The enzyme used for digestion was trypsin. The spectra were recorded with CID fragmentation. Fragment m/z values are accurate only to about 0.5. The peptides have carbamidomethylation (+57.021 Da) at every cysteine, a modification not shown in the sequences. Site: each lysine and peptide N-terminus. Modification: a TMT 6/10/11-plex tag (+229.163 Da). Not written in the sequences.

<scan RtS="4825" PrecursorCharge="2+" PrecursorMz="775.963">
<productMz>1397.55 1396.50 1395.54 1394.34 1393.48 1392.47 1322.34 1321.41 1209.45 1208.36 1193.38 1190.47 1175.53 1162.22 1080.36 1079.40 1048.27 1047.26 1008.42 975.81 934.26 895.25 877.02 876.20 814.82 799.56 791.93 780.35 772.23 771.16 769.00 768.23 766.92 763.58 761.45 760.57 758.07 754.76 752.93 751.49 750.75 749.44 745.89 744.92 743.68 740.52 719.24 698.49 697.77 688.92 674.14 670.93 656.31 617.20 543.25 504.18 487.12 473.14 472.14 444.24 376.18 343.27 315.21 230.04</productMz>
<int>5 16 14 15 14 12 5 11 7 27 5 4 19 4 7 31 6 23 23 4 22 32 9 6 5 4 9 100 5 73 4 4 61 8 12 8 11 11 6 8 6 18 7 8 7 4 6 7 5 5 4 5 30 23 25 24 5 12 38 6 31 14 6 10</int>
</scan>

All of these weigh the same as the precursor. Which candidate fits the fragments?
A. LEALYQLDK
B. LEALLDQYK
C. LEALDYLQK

C. The b and y ions that match come to 10 for A, 10 for B and 16 for C.

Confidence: almost certain
Fragment matches: 780.35 y4; 771.16 b5; 766.92 p-H2O²⁺; 472.14 b2; 895.25 y5; 376.18 y1; 1079.40 y7; 656.31 b4; 1208.36 y8; 543.25 b3; 504.18 y2; 617.20 y3; 1047.26 b7; 1008.42 y6; 934.26 b6; 1175.53 b8; 343.27 b1; 473.14 b2+i; 1080.36 y7+i; 1209.45 y8+i; 1048.27 b7+i; 444.24 a2; 315.21 a1; 487.12 y2-NH3; 772.23 b5+i; 1190.47 y8-H2O